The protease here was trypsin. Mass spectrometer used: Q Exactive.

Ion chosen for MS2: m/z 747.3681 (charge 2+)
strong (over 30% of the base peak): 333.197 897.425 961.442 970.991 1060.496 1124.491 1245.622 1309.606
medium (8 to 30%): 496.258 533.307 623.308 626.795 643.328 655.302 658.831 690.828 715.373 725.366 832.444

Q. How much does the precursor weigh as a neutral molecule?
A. It is 1492.722 Da, since (m/z − 1.00728) × 2 gives that value.

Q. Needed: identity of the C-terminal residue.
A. Lysine, K.

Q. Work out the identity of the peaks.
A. y2 +WK 333.197, y3 +Y 496.258, y4 +F 643.328, y7 +GNM[+15.9949] 961.442, y8 +Y 1124.491, y9²⁺ +K 626.795, y10 +G 1309.606, y10²⁺ 655.302, y11²⁺ +A 690.828, b5 533.307, y7-CH4SO 897.425, y8-CH4SO 1060.496, y10-CH4SO²⁺ 623.308, y11-CH4SO²⁺ 658.831, precursor-CH4SO²⁺ 715.373

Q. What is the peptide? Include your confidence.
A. {"LAGKYGNM[+15.9949]FYWK": "firm"}

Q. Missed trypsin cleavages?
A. The sequence shows 1: after K4.

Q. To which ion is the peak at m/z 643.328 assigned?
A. m/z 643.328 is due to y4, that is, the last 4 residues (FYWK), charge 1+.

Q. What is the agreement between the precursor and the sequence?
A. Calculated m/z: 747.3659; error: +2.9 ppm.